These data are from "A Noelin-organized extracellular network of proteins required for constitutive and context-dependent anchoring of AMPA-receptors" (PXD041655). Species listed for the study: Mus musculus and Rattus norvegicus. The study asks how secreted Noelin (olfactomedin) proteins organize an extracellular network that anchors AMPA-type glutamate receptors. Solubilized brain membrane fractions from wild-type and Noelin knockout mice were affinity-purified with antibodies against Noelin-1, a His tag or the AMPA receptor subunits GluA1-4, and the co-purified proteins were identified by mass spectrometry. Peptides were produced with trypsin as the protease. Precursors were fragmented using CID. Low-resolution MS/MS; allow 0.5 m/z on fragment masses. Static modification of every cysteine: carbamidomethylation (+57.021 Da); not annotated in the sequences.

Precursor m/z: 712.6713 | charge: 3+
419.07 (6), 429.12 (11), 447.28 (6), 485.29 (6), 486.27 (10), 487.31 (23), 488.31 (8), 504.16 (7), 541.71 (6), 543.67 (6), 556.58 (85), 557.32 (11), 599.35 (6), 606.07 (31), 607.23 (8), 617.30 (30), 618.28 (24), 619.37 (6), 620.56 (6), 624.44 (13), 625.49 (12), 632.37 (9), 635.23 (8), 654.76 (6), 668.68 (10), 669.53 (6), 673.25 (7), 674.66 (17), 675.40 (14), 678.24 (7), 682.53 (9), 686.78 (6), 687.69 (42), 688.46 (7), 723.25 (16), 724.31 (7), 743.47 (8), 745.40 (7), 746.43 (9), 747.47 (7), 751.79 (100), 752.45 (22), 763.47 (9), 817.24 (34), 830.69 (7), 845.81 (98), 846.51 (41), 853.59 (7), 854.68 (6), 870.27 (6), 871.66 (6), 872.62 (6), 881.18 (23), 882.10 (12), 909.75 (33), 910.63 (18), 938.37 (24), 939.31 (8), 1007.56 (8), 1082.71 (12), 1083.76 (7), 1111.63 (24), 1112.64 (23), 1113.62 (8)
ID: GGFGGAGMGAYVPSGFVHPQSR, high
Modified residues: none
Theoretical neutral mass: 2135.0007 Da
Mass error: -4.0 ppm
Matched intensity: 59%
Bonds covered: 10 of 21
Protein match: Rho GTPase-activating protein 32 (Arhgap32, Q811P8)
Protein's organism: Mus musculus
Observed mass: 2134.992 Da
Residues whose order the peaks leave open: G1-G4, G9-A10, P13-V17, P19-R22
Identified fragments:
| m/z | ion |
|---|---|
| 447.28 | b(6) |
| 486.27 | b(7)-H2O |
| 487.31 | y(4) |
| 488.31 | y(4) 13C |
| 556.58 | y(10)^2 |
| 606.07 | y(11)^2 |
| 617.30 | b(8)-H2O |
| 624.44 | y(5) |
| 635.23 | b(8) |
| 687.69 | y(12)^2 |
| 723.25 | y(13)^2 or y(6) |
| 745.40 | b(10)-H2O |
| 751.79 | y(14)^2 |
| 763.47 | b(10) |
| 817.24 | y(15)^2 |
| 845.81 | y(16)^2 |
| 881.18 | y(17)^2 |
| 909.75 | y(18)^2 |
| 938.37 | y(19)^2 or b(20)^2 |
| 1111.63 | y(10) |